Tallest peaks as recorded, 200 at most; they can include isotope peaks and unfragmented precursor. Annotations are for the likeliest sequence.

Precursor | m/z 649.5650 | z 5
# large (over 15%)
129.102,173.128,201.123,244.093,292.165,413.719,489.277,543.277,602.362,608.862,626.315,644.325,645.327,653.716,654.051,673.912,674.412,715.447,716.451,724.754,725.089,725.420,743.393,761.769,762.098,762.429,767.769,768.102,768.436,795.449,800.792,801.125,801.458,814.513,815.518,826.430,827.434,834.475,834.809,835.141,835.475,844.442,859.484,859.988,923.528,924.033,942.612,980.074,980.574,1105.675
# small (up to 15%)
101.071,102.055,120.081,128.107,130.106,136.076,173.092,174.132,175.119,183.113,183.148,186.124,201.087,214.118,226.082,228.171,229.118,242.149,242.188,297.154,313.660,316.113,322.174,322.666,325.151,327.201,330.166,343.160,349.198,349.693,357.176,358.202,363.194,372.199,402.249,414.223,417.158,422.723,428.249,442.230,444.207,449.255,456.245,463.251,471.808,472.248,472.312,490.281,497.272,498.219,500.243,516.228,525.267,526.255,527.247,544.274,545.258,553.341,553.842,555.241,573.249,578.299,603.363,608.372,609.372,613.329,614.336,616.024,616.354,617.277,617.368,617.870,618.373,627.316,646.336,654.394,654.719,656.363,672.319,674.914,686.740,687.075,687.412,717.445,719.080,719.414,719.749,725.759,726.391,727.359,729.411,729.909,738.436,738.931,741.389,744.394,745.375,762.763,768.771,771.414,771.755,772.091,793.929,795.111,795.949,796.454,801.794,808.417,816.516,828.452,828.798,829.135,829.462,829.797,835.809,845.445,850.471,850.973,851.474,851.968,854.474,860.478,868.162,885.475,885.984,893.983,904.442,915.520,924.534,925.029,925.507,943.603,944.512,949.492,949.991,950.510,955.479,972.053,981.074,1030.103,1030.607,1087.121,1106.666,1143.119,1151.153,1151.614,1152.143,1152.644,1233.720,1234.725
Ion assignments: 175.12 y1 +R, 402.25 y3 +NL, 489.28 y4 +S, 602.36 y5 +I, 715.45 y6 +L, 814.51 y7 +V, 942.61 y8 +K, 471.81 y8^2+, 1105.68 y9 +Y, 553.34 y9^2+, 1233.72 y10 +Q, 617.37 y10^2+, 673.91 y11^2+ +L, 738.44 y12^2+ +E, 795.45 y13^2+ +N, 859.48 y14^2+ +Q, 923.53 y15^2+ +K, 616.02 y15^3+, 980.07 y16^2+ +L, 653.72 y16^3+, 686.74 y17^3+ +V, 724.75 y18^3+ +N, 1151.15 y19^2+ +E, 767.77 y19^3+, 800.79 y20^3+ +V, 834.48 y21^3+ +T, 228.17 b2 +VK, 428.25 b4 +AE, 543.28 b5 +D, 644.33 b6 +T, 322.67 b6^2+, 743.39 b7 +V, 372.20 b7^2+, 844.44 b8 +T, 422.72 b8^2+, 949.49 b17^2+, 472.25 y4-NH3, 608.86 y10-NH3^2+, 850.47 y14-H2O^2+, 850.97 y14-NH3^2+, 525.27 b5-H2O, 526.26 b5-NH3, 626.32 b6-H2O, 313.66 b6-H2O^2+, 363.19 b7-H2O^2+, 826.43 b8-H2O, 413.72 b8-H2O^2+, 925.51 b9-H2O, 463.25 b9-H2O^2+, 173.09 internal AE-CO, 173.13 internal TV-CO, 183.11 internal TV-H2O, 186.12 internal NV-CO, 201.09 internal AE, 201.12 internal TV, 214.12 internal NV, 226.08 internal EN-H2O, 229.12 internal VE, 242.15 internal LQ, 242.19 internal LK, 244.09 internal EN, 292.17 internal YK, 316.11 internal AED, 325.15 internal VEN-H2O, 327.20 internal NVL, 330.17 internal TVE, 343.16 internal VEN, 357.18 internal NEL, 417.16 internal AEDT, 442.23 internal VENV, 444.21 internal KAED, 456.25 internal ENVL, 500.24 internal KQNE, 101.07 Imm-Q, 102.06 Imm-E, 136.08 Imm-Y, 174.13 internal TV-CO M+1, 414.22 b8-H2O^2+ M+1, 472.31 y8^2+ M+1, 490.28 y4 M+1, 553.84 y9^2+ M+1, 603.36 y5 M+1, 616.35 y15^3+ M+1, 617.87 y10^2+ M+1, 618.37 y10^2+ M+2, 627.32 b6-H2O M+1, 645.33 b6 M+1, 646.34 b6 M+2, 654.05 y16^3+ M+1, 674.41 y11^2+ M+1, 674.91 y11^2+ M+2, 687.08 y17^3+ M+1, 687.41 y17^3+ M+2, 716.45 y6 M+1, 725.09 y18^3+ M+1, 725.42 y18^3+ M+2, 725.76 y18^3+ M+3, 738.93 y12^2+ M+1, 744.39 b7 M+1, 768.10 y19^3+ M+1, 768.44 y19^3+ M+2, 768.77 y19^3+ M+3, 795.95 y13^2+ M+1, 796.45 y13^2+ M+2, 801.13 y20^3+ M+1, 801.46 y20^3+ M+2, 801.79 y20^3+ M+3, 815.52 y7 M+1, 816.52 y7 M+2, 827.43 b8-H2O M+1, 834.81 y21^3+ M+1, 835.14 y21^3+ M+2, 835.48 y21^3+ M+3, 845.45 b8 M+1, 851.47 y14-NH3^2+ M+1, 859.99 y14^2+ M+1, 924.03 y15^2+ M+1, 924.53 y15^2+ M+2, 925.03 y15^2+ M+3, 949.99 b17^2+ M+1, 980.57 y16^2+ M+1, 981.07 y16^2+ M+2, 1234.73 y10 M+1
Proposed sequence: VKAEDTVTVENVLKQNELQYKVLISNLR
ID confidence: 99%
Formula: C143H243N39O46
Monoisotopic mass: 3242.7874 Da
Mass error: +0.4 ppm
Explained intensity: 78%

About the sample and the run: The biological material was derived from Homo sapiens. The protein sample was treated with trypsin for digestion. Fragmentation used: HCD.